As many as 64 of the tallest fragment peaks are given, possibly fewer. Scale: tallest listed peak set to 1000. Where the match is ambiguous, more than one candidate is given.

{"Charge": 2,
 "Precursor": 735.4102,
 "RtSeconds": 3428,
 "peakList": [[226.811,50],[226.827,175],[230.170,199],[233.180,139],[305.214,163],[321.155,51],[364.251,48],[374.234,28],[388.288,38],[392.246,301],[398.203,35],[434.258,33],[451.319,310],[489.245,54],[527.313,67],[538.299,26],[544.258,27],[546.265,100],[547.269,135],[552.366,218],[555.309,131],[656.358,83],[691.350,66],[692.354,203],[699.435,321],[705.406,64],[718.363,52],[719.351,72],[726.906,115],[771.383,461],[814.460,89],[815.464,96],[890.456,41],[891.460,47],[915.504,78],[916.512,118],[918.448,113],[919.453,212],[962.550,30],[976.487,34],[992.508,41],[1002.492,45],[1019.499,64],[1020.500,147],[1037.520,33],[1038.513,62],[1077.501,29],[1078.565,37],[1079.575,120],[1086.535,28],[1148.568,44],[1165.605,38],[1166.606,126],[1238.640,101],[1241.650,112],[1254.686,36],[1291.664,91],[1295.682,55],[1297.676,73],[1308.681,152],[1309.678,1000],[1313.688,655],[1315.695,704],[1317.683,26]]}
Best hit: [TMTpro]-SYTDFTK[TMTpro]
Probability correct: 99%
Other candidates: none close
Modified residues: a TMTpro tag on the N-terminus and a TMTpro tag on K7; Chemical formula: C55[13C]14H106N10[15N]4O20; Mass error: -0.0 ppm; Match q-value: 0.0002; Order not shown by the fragments: none
Peak identities: 305.21 [tag ion] | 364.25 [a1] | 392.25 [b1] | 451.32 [y1] | 527.31 [a2] | 552.37 [y2] | 555.31 [b2] | 656.36 [b3] | 699.44 [y3] | 771.38 [b4] | 814.46 [y4] | 890.46 [a5] | 915.50 [y5] | 918.45 [b5] | 1019.50 [b6] | 1078.57 [y6]

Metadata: Sample organism: Bdellovibrio bacteriovorus HD100. The sample: strain: HD100 and K-12 MG1655; material: cell pellet; genotype: wild type; medium: Ca/HEPES buffer. The proteins were cleaved with trypsin. Data acquired on Orbitrap Fusion Lumos.